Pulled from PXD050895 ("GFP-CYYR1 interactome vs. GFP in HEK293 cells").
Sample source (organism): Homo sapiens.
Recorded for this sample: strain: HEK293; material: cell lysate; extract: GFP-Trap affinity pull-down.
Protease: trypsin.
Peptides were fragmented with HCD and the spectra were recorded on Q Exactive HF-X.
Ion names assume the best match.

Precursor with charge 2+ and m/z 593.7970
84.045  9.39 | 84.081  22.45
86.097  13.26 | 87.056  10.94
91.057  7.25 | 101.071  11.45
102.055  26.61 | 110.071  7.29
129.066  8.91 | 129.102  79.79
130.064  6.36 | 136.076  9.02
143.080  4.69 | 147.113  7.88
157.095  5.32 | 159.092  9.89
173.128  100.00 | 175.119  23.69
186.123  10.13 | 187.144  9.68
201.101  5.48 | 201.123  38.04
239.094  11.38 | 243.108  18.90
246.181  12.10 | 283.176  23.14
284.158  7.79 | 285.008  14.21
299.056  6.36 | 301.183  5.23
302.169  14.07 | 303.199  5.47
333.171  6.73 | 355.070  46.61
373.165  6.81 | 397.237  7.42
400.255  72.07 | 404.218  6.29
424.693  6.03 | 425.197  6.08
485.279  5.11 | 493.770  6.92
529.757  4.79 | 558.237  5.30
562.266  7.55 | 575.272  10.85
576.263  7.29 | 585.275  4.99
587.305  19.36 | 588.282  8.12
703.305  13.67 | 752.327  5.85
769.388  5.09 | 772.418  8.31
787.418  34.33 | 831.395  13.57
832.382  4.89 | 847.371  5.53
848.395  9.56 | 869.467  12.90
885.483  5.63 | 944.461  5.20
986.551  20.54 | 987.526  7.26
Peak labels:
- 175.119: y1 +R
- 588.282: y4 +YYS
- 703.305: y5 +D
- 831.395: y6 +K
- 529.757: y8²⁺ +NL
- 129.066: b2 +GA
- 243.108: b3 +N
- 101.071: a2
- 585.275: parent-NH3²⁺
- 84.081: K-NH3 immonium
- 86.097: L/I immonium
- 87.056: N immonium
- 136.076: Y immonium
Interpretation: GANLKDYYSR
P(correct): 90%
PTMs: none; Chemical formula: C52H79N15O17; Monoisotopic mass: 1185.5778 Da; Precursor mass error: +1.4 ppm; Matched intensity: 17%; Bond coverage: 6 of 9; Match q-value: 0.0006; Organism: Homo sapiens; Precursor neutral mass: 1185.579 Da
Probable co-eluting peptide: TVTLKEDPGKV (2+), giving b2 201.123, y2 246.181, b3 302.169, y4 400.255, y7 772.418, b7 787.418, y9 986.551